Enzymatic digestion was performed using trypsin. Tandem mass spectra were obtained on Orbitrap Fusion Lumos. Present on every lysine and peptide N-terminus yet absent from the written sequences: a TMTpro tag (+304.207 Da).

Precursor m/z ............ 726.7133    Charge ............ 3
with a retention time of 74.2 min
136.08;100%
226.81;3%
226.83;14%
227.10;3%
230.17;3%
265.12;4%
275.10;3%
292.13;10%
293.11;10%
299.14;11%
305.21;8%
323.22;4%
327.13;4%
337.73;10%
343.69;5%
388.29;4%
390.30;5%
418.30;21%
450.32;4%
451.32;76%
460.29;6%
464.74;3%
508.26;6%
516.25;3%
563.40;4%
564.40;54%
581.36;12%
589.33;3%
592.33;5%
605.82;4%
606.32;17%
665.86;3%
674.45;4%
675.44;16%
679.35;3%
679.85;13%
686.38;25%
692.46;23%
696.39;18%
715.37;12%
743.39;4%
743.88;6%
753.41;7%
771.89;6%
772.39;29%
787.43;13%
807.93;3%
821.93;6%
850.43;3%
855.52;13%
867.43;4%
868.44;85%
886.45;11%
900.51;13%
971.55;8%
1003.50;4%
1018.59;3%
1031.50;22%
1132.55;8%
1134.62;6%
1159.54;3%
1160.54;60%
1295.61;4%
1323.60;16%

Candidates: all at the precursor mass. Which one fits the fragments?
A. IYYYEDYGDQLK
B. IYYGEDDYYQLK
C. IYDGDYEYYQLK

Answer: C
b and y ion matches: 5 for A, 9 for B and 13 for C.

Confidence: firm
Peaks accounted for: 451.32 -> y1, 564.40 -> y2, 692.46 -> y3, 855.52 -> y4, 1018.59 -> y5, 418.30 -> b1, 581.36 -> b2, 696.39 -> b3, 753.41 -> b4, 868.44 -> b5, 1031.50 -> b6, 1160.54 -> b7, 1323.60 -> b8, 675.44 -> y3-NH3, 850.43 -> b5-H2O, 390.30 -> a1, 1003.50 -> a6, 1132.55 -> a7, 1295.61 -> a8, 265.12 -> int YE-CO, 275.10 -> int YE-H2O, 292.13 -> int YQ, 293.11 -> int YE, 299.14 -> int YY-CO, 327.13 -> int YY, 136.08 -> imm Y, 305.21 -> tag ion
Probably co-isolated: NHDTGVSPVFAGGVEYAITPEIATR [z=4] - 460.29 -> y4, 589.33 -> y5, 686.38 -> y6, 772.39 -> b4, 787.43 -> y7, 900.51 -> y8, 971.55 -> y9, 1134.62 -> y10